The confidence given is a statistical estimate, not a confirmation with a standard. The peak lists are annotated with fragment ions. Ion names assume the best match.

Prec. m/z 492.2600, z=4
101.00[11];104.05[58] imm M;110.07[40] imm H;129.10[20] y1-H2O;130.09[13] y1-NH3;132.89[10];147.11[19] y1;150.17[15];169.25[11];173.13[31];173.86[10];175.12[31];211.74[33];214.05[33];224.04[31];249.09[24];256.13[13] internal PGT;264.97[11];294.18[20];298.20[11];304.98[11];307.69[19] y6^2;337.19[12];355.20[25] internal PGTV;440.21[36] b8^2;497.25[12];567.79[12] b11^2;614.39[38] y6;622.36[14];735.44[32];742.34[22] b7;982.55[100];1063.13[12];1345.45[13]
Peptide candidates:
- ADRTNPSHIAASMPGTVIK	90%
Calculated mass: 1965.0102 Da; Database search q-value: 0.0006; Protein match: Pyruvate carboxylase (pyc, Q9KWU4); Species: Bacillus subtilis

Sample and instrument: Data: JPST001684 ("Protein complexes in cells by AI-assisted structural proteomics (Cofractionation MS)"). The sample was obtained from Bacillus subtilis subsp. subtilis str. 168. The protein sample was treated with trypsin for digestion. Run on Q Exactive.